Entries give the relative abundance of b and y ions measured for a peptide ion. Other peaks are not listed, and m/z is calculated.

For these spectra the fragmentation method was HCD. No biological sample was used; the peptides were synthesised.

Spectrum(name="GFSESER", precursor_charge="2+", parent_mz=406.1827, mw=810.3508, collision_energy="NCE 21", masses=[175.119, 205.097, 292.129, 304.138, 377.672, 391.194, 421.172, 508.204, 520.236, 607.268], heights=[1.8, 24.4, 4.2, 6.4, 3.9, 14.6, 0.5, 0.1, 11.8, 100.0], label=["y1", "b2", "b3", "y5 2+", "y6 2+", "y3", "b4", "b5", "y4", "y5"])

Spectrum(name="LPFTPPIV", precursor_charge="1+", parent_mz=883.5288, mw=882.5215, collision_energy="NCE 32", masses=[211.144, 231.170, 328.223, 358.213, 425.276, 459.260, 526.324, 556.313, 653.366, 766.450, 770.445], heights=[10.5, 1.8, 15.6, 2.7, 100.0, 7.0, 3.4, 1.2, 1.1, 1.0, 0.9], label=["b2", "y2", "y3", "b3", "y4", "b4", "y5", "b5", "b6", "b7", "y7"])

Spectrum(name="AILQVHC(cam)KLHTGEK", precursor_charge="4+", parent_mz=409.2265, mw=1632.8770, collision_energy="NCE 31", masses=[147.113, 185.128, 286.145, 333.177, 434.225, 446.231, 483.926, 486.750, 555.280, 571.283, 604.814, 668.843, 684.367, 725.385, 972.493], heights=[57.4, 41.9, 13.2, 10.4, 33.6, 14.0, 100.0, 17.9, 89.0, 26.9, 93.9, 35.3, 14.0, 12.0, 32.3], label=["y1", "b2", "y5 2+", "y3", "y4", "y11 3+", "y12 3+", "y8 2+", "y9 2+", "y5", "y10 2+", "y11 2+", "y6", "y12 2+", "y8"])

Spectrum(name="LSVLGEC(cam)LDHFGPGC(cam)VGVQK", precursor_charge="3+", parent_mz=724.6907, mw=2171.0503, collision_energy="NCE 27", masses=[147.113, 201.123, 275.171, 300.192, 413.276, 431.261, 593.295, 707.351, 787.366, 844.435, 851.887, 871.405, 880.398, 901.456, 936.940, 986.474, 987.482, 1029.990, 1048.524, 1185.583], heights=[8.8, 30.1, 3.0, 18.3, 4.4, 5.9, 4.4, 7.9, 8.7, 6.9, 9.4, 4.4, 100.0, 9.9, 71.2, 28.9, 18.7, 30.4, 4.5, 4.3], label=["y1", "b2", "y2", "b3", "b4", "y4", "y11 2+", "y13 2+", "y14 2+", "y8", "y15 2+", "b16 2+", "y16 2+", "y9", "y17 2+", "y18 2+", "b9", "y19 2+", "y10", "y11"])

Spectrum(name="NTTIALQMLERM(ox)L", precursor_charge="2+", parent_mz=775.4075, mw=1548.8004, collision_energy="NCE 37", masses=[216.098, 279.137, 317.146, 430.230, 435.238, 501.267, 564.281, 614.351, 677.365, 808.406, 936.464, 986.534, 1049.548, 1120.585, 1233.669, 1334.717], heights=[100.0, 6.1, 19.4, 5.7, 17.4, 10.1, 18.0, 5.5, 16.8, 25.0, 26.3, 29.8, 21.2, 31.6, 7.0, 5.3], label=["b2", "y2", "b3", "b4", "y3", "b5", "y4", "b6", "y5", "y6", "y7", "b9", "y8", "y9", "y10", "y11"])